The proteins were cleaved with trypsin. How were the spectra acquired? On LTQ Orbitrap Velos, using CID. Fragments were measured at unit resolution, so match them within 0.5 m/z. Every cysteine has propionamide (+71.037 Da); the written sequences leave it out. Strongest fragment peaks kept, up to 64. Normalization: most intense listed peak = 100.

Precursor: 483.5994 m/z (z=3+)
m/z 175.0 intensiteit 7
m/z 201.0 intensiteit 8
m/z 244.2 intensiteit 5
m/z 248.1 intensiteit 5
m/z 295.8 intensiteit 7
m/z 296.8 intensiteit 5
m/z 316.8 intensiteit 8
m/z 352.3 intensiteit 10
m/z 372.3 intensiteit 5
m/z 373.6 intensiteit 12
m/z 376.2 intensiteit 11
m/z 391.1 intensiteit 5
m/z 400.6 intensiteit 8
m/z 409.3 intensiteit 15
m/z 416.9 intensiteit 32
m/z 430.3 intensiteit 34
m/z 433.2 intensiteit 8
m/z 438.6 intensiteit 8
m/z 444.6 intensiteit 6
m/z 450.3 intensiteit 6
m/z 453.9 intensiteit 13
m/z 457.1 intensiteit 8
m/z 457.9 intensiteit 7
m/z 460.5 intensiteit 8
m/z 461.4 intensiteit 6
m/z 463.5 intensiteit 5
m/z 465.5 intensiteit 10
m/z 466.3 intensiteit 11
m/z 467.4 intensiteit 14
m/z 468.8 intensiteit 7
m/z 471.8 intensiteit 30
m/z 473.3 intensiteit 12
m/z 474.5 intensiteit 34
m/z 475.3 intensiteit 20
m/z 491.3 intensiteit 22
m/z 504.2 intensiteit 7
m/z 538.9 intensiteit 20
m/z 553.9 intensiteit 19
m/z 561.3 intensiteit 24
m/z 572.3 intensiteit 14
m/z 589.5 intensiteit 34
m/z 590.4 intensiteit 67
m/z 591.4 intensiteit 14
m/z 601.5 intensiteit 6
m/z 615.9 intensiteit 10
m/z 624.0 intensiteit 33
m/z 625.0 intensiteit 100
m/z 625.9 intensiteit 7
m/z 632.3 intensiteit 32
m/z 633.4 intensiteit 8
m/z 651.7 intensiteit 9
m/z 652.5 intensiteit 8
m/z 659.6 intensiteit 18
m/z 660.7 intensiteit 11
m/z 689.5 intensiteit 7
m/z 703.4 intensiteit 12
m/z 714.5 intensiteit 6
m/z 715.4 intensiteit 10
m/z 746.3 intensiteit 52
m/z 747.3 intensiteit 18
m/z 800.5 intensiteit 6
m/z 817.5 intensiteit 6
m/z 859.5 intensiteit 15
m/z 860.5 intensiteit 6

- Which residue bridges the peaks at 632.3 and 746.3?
  The peaks are 114.0 apart, matching asparagine (N) with residue mass 114.0.

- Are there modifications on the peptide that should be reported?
  No reportable modification.

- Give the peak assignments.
  248.1 = y2 | 376.2 = y3 | 491.3 = y4 | 590.4 = y5 | 295.8 = y5^2+ | 703.4 = y6 | 352.3 = y6^2+ | 817.5 = y7 | 409.3 = y7^2+ | 433.2 = b3 | 504.2 = b4 | 561.3 = b5 | 632.3 = b6 | 316.8 = b6^2+ | 746.3 = b7 | 373.6 = b7^2+ | 859.5 = b8 | 430.3 = b8^2+ | 601.5 = b11^2+ | 572.3 = y5-18 | 800.5 = y7-17 | 473.3 = y9^2+ or y4-18 | 591.4 = y5 iso1 | 633.4 = b6 iso1 | 747.3 = b7 iso1 | 860.5 = b8 iso1

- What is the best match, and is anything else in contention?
  RFEAGANLVDKTK - near certain

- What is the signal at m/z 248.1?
  m/z 248.1 corresponds to y2, i.e. the last 2 residues (TK), charge 1+.

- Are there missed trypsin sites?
  The peptide has 2, after R1 and K11.